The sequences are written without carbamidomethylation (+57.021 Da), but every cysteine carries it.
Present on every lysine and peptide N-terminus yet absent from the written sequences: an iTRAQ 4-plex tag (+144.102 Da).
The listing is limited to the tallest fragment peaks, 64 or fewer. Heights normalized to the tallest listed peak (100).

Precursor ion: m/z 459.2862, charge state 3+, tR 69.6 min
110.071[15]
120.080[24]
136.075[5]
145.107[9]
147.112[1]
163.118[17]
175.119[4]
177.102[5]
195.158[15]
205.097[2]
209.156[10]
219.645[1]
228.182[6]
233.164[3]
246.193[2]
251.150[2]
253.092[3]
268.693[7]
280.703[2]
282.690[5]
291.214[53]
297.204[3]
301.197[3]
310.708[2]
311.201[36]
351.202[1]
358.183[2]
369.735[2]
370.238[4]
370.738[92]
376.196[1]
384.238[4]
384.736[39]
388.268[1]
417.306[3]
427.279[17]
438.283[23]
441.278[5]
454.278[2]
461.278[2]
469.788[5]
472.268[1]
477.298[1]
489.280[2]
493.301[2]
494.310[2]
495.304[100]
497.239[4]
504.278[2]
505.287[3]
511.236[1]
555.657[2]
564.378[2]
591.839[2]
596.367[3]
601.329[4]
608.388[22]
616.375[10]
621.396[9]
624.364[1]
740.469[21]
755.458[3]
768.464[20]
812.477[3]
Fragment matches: imm F = 120.080, tag ion = 145.107, int. FG-CO = 177.102, int. FG = 205.097, b1²⁺ = 209.156, y2²⁺ = 219.645, b2²⁺ = 282.690, y1 = 291.214, b3²⁺ = 311.201, b4²⁺ = 384.736, b1 = 417.306, y2 = 438.283, b5²⁺ = 441.278, b6-NH3²⁺ = 461.278, b6²⁺ = 469.788, y3-H2O = 477.298, y3 = 495.304, b2 = 564.378, y4 = 608.388, b3 = 621.396, a4 = 740.469, y5 = 755.458, b4 = 768.464, y6 = 812.477
Rank 1: KFGFIGFK (very high, 99%)
Elemental formula: C61[13C]9H106N13[15N]3O12; Monoisotopic mass: 1374.8389 Da; Bonds covered: 7 of 7; Taxon: Homo sapiens; Neutral mass: 1374.837 Da; Order not fixed by the main ion series: none

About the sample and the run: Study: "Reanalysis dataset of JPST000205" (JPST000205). Sample from Homo sapiens. The sample: strain: HCT116; material: cells; health: colorectal cancer; itraq mix: metastatic clone (116, 117) vs non-metastatic parent clone (114, 115). The proteins underwent trypsin digestion. Instrument: LTQ Orbitrap Velos.